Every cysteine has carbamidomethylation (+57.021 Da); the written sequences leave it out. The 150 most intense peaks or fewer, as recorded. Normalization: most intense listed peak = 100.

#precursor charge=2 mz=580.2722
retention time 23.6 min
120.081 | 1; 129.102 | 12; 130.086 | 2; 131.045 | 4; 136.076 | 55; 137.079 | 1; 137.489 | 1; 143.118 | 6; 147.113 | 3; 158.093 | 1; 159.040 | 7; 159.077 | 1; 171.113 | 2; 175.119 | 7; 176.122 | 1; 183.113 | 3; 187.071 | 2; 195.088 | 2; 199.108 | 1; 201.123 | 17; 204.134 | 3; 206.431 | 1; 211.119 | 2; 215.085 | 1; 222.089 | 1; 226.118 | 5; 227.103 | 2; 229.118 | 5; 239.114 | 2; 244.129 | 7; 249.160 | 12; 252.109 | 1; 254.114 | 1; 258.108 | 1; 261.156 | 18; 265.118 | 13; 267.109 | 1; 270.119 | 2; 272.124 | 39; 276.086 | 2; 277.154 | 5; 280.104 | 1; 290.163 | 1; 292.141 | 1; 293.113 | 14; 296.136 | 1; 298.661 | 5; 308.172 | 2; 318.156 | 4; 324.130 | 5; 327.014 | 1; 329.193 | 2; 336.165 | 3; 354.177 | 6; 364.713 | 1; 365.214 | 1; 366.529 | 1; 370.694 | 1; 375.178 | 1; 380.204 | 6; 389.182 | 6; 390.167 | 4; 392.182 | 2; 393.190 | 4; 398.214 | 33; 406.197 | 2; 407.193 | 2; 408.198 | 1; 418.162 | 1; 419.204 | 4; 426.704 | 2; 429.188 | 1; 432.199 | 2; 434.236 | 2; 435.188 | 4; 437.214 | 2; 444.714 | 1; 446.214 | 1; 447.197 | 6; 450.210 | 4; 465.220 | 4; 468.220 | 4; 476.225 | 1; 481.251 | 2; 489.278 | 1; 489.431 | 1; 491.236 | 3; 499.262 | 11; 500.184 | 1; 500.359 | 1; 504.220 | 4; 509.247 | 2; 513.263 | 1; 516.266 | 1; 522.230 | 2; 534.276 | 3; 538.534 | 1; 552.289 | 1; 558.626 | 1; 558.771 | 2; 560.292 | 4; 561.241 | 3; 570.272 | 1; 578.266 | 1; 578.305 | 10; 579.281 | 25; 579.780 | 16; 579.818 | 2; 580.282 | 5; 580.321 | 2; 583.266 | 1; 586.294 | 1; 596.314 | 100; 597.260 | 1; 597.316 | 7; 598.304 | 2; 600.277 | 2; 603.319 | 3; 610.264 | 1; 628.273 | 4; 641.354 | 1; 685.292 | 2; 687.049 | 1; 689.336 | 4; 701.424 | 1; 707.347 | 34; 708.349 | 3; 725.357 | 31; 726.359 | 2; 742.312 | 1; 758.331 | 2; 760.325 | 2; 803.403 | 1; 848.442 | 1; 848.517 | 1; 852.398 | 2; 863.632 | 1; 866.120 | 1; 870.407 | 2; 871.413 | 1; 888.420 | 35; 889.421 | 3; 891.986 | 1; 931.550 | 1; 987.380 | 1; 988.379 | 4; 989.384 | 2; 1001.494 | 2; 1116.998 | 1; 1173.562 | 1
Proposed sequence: [+43.0058]-DLYEPTHGGK
Assignment confidence: 0.99
Also possible: -
Modified residues: carbamylation on the N-terminus
Share of listed intensity explained: 68%
Neutral mass: 1158.530 Da
Order not fixed by the main ion series: none
Annotation:
596.314: y6+
136.076: imm(Y)
272.124: b2+
888.420: y8+
707.347: y7-H2O+
398.214: y4+
725.357: y7+
261.156: y3+
293.113: internal YE
265.118: internal YE-CO
249.160: internal LY-CO
129.102: y1-H2O+
499.262: y5+
578.305: y6-H2O+
159.040: b1+
597.316: y6+ 13C
244.129: a2+
354.177: y7-H2O++
380.204: y4-H2O+
277.154: internal LY
298.661: y6++
450.210: internal PTHGG
435.188: b3+
390.167: internal YEP
131.045: a1+
318.156: internal PTH-H2O
393.190: internal PTHG
889.421: y8+ 13C
147.113: y1+
336.165: internal PTH
204.134: y2+
708.349: y7-H2O+ 13C
195.088: internal HG
870.407: y8-H2O+
481.251: y5-H2O+
239.114: internal TH
227.103: internal EP
171.113: internal PT-CO
130.086: y1-NH3+
406.197: internal LYE
407.193: a3+
211.119: internal TH-CO
726.359: y7+ 13C
871.413: y8-H2O+ 13C
137.079: imm(Y) 13C
444.714: y8++
252.109: internal HGG
296.136: internal THG
199.108: internal PT
254.114: b2-H2O+

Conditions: Sample from Homo sapiens. The proteins were cleaved with trypsin. Precursor fragmentation: HCD.